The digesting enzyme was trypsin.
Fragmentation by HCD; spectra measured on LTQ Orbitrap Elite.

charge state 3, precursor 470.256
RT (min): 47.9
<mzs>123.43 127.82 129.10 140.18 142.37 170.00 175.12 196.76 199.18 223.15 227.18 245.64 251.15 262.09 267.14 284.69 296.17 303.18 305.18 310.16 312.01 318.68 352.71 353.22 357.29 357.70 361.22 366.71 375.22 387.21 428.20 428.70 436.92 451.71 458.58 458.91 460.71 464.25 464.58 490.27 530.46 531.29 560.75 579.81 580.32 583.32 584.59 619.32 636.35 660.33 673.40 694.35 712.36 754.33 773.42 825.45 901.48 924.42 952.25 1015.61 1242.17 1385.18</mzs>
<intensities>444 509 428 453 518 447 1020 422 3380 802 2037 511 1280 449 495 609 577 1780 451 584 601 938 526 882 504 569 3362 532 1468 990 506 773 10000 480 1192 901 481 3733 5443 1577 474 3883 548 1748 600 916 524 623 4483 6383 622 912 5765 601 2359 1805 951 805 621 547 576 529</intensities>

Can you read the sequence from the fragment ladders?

Since the precursor at m/z 470.256 has charge 3+, its neutral mass is 1407.746 Da.

y ladder as read from the C-terminus, with water plus a proton (19.018) as the base:
y1 175.12: +156.10 = R
y2 303.18: +128.06 = Q
y ion 531.29: +228.11 = possibly D + L/I, or E + V, or M + P (order not shown)
y ion 660.33: +129.04 = E
y ion 773.42: +113.09 = L/I
y ion 901.48: +128.06 = Q
Spacing between the final y ion and MH+: 507.27 = a stretch that the mass alone does not identify

b ions: N-terminus first, starting mass one proton (1.007):
b2 251.15: +250.14 = possibly H + L/I (order not shown)
b ion 636.35: +385.20 = a stretch that the mass alone does not identify

Given the precursor mass, the b ion at 251.15 and the y ion at 901.48 break bonds that are 257.13 apart: possibly A + W, or E + K, or R + T (order not shown)

These singly charged ions give only part of the sequence: (250.14 Da)(257.13 Da)QLE(228.11 Da)QR. Read L as L or I.

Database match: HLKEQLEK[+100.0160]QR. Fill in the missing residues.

The gap of 250.14 is HL, calculated 250.143.
The gap of 257.13 is KE, calculated 257.138.
The gap of 228.11 is K[+100.0160], calculated 228.111.
The whole peptide comes to 1407.747 Da, against 1407.746 measured.

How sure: 0.99
Peak identities:
| m/z | ion |
|---|---|
| 175.12 | y1 |
| 223.15 | a2 |
| 245.64 | b4-H2O++ |
| 251.15 | b2 |
| 303.18 | y2 |
| 310.16 | b5-NH3++ |
| 318.68 | b5++ |
| 366.71 | b6-NH3++ |
| 375.22 | b6++ |
| 387.21 | y5++ |
| 464.25 | precursor-H2O+++ |
| 464.58 | precursor-NH3+++ |
| 490.27 | b4-H2O |
| 531.29 | y3 |
| 579.81 | y8++ |
| 619.32 | b5-NH3 |
| 636.35 | b5 |
| 660.33 | y4 |
| 773.42 | y5 |
| 901.48 | y6 |